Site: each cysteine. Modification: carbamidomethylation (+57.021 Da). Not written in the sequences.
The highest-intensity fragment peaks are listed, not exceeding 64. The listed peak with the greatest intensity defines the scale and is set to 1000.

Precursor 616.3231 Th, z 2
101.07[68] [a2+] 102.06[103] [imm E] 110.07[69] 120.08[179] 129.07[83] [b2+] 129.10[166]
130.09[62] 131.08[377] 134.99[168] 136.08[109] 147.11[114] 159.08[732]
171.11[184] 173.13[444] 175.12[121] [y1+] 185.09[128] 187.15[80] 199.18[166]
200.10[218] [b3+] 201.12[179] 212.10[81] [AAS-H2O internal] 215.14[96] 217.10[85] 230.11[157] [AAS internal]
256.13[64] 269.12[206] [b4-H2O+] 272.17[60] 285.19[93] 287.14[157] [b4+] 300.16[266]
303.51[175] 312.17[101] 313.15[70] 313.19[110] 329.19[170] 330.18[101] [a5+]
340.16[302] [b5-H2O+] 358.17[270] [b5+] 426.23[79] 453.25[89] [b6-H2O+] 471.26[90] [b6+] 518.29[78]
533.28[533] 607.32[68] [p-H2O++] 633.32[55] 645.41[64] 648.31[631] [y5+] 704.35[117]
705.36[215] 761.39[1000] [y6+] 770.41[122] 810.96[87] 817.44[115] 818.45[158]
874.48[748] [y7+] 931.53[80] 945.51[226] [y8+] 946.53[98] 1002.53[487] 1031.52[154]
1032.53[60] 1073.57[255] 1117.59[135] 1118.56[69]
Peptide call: GAASALIAECIR
How sure: probable
Could also be: nothing close
Modifications: only the fixed ones
Chemical formula: C51H90N16O17S
Backbone bonds with an ion: 7 of 11
Protein match: GNAT family N-acetyltransferase (KB449_29135, A0ABT6TQB9)
Location: 101-112
Order not shown by the fragments: G1-A2, A8-I11

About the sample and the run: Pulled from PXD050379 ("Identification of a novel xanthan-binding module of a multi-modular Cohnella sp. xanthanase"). Sampled organism(s): Cohnella sp. Experimental condition: strain: 56 VKM B-36720; genome: JAZDQE000000000; material: culture supernatant (secretome); extract: in-gel tryptic digest. The peptides result from digestion with trypsin. Precursors were fragmented using HCD; instrument: Q Exactive HF.